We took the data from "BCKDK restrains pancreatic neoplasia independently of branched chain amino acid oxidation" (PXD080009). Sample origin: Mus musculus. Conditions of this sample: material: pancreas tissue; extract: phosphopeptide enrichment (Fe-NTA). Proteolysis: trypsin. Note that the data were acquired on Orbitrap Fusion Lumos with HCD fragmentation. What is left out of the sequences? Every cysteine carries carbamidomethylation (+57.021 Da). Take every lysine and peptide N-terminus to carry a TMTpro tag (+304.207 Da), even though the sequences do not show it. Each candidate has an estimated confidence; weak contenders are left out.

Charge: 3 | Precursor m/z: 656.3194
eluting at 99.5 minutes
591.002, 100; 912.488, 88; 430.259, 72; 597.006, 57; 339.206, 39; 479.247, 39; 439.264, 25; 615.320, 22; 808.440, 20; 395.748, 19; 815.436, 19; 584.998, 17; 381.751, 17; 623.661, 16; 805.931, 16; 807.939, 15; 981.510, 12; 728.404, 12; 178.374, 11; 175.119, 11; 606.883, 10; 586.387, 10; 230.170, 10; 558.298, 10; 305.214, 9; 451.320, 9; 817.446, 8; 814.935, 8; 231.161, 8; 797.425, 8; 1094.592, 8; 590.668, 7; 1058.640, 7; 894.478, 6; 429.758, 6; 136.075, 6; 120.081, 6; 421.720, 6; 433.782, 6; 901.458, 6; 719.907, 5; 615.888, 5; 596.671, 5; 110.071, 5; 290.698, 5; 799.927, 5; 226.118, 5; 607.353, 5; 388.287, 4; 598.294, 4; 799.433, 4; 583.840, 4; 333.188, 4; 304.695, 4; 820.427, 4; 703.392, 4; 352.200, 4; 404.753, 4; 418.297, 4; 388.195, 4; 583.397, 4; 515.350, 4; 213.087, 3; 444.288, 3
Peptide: RFS(+79.97)LS(+79.97)PSLGPQASR [0.99]
Modifications: phosphorylation on S3 and phosphorylation on S5 | Elemental formula: C73[13C]7H134N22[15N]2O29P2 | From protein: Protein FAM53C (Fam53c, Q8BXQ8) | Protein positions: 230-243 | Order taken from the database: L4-S5, P10-Q11, A12-S13
Labelled peaks:
* 120.081 = immonium F
* 175.119 = y1
* 231.161 = b1++
* 304.695 = b2++
* 305.214 = tag ion
* 333.188 = y3
* 339.206 = b3-H3PO4++
* 388.195 = b3++
* 395.748 = b4-H3PO4++
* 479.247 = b5-H3PO4++
* 558.298 = y5
* 598.294 = y6-NH3
* 615.320 = y6
* 623.661 = precursor-H3PO4+++
* 728.404 = y7
* 797.425 = y8-H2O
* 815.436 = y8
* 894.478 = y9-H2O
* 912.488 = y9
* 981.510 = y10-H3PO4
* 1094.592 = y11-H3PO4